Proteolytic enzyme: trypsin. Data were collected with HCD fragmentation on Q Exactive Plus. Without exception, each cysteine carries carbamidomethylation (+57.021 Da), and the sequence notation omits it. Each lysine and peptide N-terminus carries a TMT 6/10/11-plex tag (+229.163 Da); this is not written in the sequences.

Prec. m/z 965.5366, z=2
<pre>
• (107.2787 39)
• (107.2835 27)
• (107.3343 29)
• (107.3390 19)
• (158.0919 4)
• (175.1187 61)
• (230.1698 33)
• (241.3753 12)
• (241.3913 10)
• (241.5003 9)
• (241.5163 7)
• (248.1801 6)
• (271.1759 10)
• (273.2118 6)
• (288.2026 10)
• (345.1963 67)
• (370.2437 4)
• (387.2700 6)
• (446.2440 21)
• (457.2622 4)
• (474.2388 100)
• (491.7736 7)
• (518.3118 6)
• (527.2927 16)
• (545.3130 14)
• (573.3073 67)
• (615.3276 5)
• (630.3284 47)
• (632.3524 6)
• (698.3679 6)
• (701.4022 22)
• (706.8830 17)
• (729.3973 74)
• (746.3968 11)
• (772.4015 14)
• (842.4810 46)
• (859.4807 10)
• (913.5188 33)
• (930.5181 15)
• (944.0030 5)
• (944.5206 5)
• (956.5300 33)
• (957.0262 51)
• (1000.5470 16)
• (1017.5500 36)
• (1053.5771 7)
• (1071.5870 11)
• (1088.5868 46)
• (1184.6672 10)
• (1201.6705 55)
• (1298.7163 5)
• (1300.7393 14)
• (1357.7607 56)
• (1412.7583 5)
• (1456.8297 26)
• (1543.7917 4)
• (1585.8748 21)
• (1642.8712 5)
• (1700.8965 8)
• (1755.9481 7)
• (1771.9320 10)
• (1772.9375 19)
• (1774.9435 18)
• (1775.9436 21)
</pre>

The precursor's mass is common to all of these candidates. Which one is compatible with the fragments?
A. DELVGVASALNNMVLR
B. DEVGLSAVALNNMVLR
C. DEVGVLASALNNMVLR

The answer is C. Tally of matched b and y ions: 24 for A, 24 for B and 30 for C.

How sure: 0.99
Assigned peaks: y1+ +R = 175.1187, y2+ +L = 288.2026, y3+ +V = 387.2700, y4+ +M = 518.3118, y5+ +N = 632.3524, y6+ +N = 746.3968, y7+ +L = 859.4807, y8+ +A = 930.5181, y9+ +S = 1017.5500, y10+ +A = 1088.5868, y11+ +L = 1201.6705, y12+ +V = 1300.7393, y13+ +G = 1357.7607, y14+ +V = 1456.8297, y15+ +E = 1585.8748, b1+ +D = 345.1963, b2+ +E = 474.2388, b3+ +V = 573.3073, b4+ +G = 630.3284, b5+ +V = 729.3973, b6+ +L = 842.4810, b7+ +A = 913.5188, b8+ +S = 1000.5470, b9+ +A = 1071.5870, b10+ +L = 1184.6672, b11+ +N = 1298.7163, b12+ +N = 1412.7583, b13+ +M = 1543.7917, b14+ +V = 1642.8712, b15+ +L = 1755.9481, y1-NH3+ = 158.0919, y2-NH3+ = 271.1759, y3-NH3+ = 370.2437, y5-NH3+ = 615.3276, b9-H2O+ = 1053.5771, a2+ = 446.2440, a3+ = 545.3130, a5+ = 701.4022, precursor-H2O++ = 956.5300, precursor-NH3++ = 957.0262, whole tag = 230.1698